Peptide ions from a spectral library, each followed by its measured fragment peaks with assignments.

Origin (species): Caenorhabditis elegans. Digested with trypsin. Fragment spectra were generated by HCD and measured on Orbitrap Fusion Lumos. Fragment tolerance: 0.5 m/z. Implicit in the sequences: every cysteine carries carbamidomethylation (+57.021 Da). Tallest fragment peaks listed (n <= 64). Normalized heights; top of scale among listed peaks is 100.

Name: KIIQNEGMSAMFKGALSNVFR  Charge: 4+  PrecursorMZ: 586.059
205.11;6
210.02;8
212.20;7
227.21;13
242.25;9 "b2"
276.13;12
290.10;9
322.21;13 "y2"
355.20;9
356.55;11
363.71;12 "b6^2"
372.12;8
392.38;8 "b7^2"
421.29;10 "y3"
470.22;8
483.41;11 "b4"
493.36;30
496.50;25 "y9^2"
501.29;7 "b9^2"
514.15;7
532.54;7
535.41;15 "y4"
550.59;8
560.20;8
561.41;7
568.34;12
569.93;24 "y10^2"
570.73;8
571.99;9
577.51;13
580.44;18 "b5-NH3"
583.62;11
597.44;7 "b5"
607.02;8
622.40;27 "y5"
623.40;8 "y5 M+1"
635.57;41 "y11^2"
636.89;10
657.50;8
671.09;37 "y12^2"
701.63;23
705.73;10
714.62;100 "y13^2"
726.35;8 "b6"
735.54;17 "y6"
755.13;7
756.99;16
765.96;84
780.08;19 "y14^2"
783.43;36 "b7"
784.42;12 "b7 M+1"
800.02;8
806.37;10 "y7"
808.35;26 "y15^2"
809.00;22
813.80;7
822.36;31
823.14;7
863.55;53 "y8"
864.48;12 "y8 M+1"
872.69;7
914.42;14 "b8"
985.32;7
991.68;19 "y9"
Estimated confidence: very high, 99%

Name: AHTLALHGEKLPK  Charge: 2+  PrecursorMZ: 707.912
209.10;54 "b2"
226.15;19 "y2-H2O"
244.22;80 "y2"
246.22;10
292.04;12 "b3-H2O"
310.24;37 "b3"
357.21;11 "y3"
405.13;11
423.21;7 "b4"
452.53;8
485.45;8 "y4"
494.29;19 "b5"
497.40;28
528.80;9
529.85;12
547.31;9
548.57;8
563.21;10
565.35;11
568.34;12
570.54;8
571.38;9
572.25;8
577.50;20
585.75;10
586.39;13
589.39;7 "b6-H2O"
597.10;8
603.92;20 "y11^2"
607.43;23 "b6"
608.30;10 "b6 M+1"
627.40;11
635.07;22
643.77;8
660.11;9
664.85;7
665.71;9
671.58;25
672.54;27 "y12^2"
676.27;38
689.95;11
690.71;12
699.11;100 "p-H2O^2"
699.83;11
701.72;13
716.45;8 "a7"
744.37;15 "b7"
808.43;34 "y7"
844.29;9
862.49;12
921.51;26 "y8"
930.40;17 "b9"
931.51;9 "b9 M+1"
945.65;9
963.47;8
992.58;24 "y9"
1058.40;20
1105.66;28 "y10"
1153.58;53 "b11-H2O"
1169.83;9
1171.60;30 "b11"
1173.55;8
1188.51;9
1206.61;30 "y11"
Estimated confidence: very high, 99%

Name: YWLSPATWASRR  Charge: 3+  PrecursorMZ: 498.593
201.14;2
272.17;2
300.21;1
322.24;14 "a2"
323.26;3
333.08;1
338.33;1
350.18;8 "b2"
351.22;3 "b2 M+1"
390.06;2
425.34;1
428.95;1
438.94;3
464.26;4
465.00;1
473.02;25 "y8^2"
489.11;4 "y4"
495.49;1
506.20;1
507.56;2
516.36;18 "y9^2"
517.04;15
545.62;2
550.47;2
557.82;2
564.19;5
565.11;1
569.81;2
572.44;3
573.20;100 "y10^2 or b10-H2O^2"
574.86;1
596.40;2
600.47;1
601.36;1
618.33;1
626.31;2
647.41;7 "b5"
657.06;1
658.21;2
666.31;29 "y11^2"
675.32;1
682.81;1
700.40;1
759.48;2 "y6-NH3"
770.72;2
781.40;1
782.45;1
787.50;1
927.42;1
Estimated confidence: very high, 99%

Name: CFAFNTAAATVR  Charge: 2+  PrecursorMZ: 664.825
217.02;13
263.11;12
280.14;95 "a2"
308.14;52 "b2"
308.93;9
379.21;76 "b3"
446.37;12 "y4"
517.34;20 "y5"
526.35;9 "b4"
561.51;9
579.11;9
585.08;8 "y11^2"
587.35;12
588.39;37 "y6"
600.70;15
605.44;10
644.70;8
647.29;11
650.64;13
651.91;17
652.80;28
653.57;14
656.05;26 "p-H2O^2"
657.75;9
659.53;19
689.44;37 "y7"
694.68;9
697.47;12
720.87;9
727.33;9
734.10;9
735.17;16
736.87;11
742.05;9
752.67;11
754.22;10
761.26;12
764.89;9
765.62;10
785.59;13
786.59;19
791.53;13
797.16;11
803.45;74 "y8"
809.43;9
812.78;11
813.67;8
815.42;10
819.12;10
820.03;9
824.69;12
833.35;9
858.27;8
860.17;9
893.21;10
933.46;14 "y9-NH3"
937.39;9 "b9-NH3"
949.78;9
950.52;65 "y9"
986.60;11
1004.26;14
1021.49;100 "y10"
1022.53;10 "y10 M+1"
1168.48;9
Estimated confidence: very high, 99%

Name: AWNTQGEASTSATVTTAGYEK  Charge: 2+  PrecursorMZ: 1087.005
216.21;24
230.00;27 "a2"
258.04;100 "b2"
314.99;17
326.25;14
344.18;31 "a3"
372.18;35 "b3"
402.22;22
429.15;20
439.14;19 "y3"
455.58;24
456.39;17
472.31;15
473.21;25 "b4"
474.31;26
496.25;33 "y4"
496.95;19
512.19;12
513.31;15
530.23;13
557.17;12
567.37;54 "y5"
573.91;14
585.33;25
641.34;18 "b6-NH3"
653.47;13
668.29;37 "y6"
669.41;16 "y6 M+1"
688.10;14
749.39;16
769.52;79 "y7"
770.44;44 "y7 M+1"
814.15;12
831.40;19
840.44;12 "b8-H2O"
841.34;24 "b8-NH3"
842.32;36
868.39;40 "y8"
869.54;25 "y8 M+1"
943.53;13
950.25;21
958.42;15 "y19^2"
960.34;14
969.38;36 "y9"
970.27;26 "y9 M+1"
974.53;17
993.07;13
1040.49;17 "y10"
1041.54;27
1061.32;12
1078.28;16 "p-H2O^2"
1078.89;15
1090.13;13
1116.40;16 "b11-NH3"
1127.42;39 "y11"
1128.55;59
1151.00;12
1228.69;21 "y12"
1229.74;63
1315.57;59 "y13"
1316.43;68
1317.06;13
1386.58;43 "y14"
1387.82;88
Estimated confidence: very high, 98%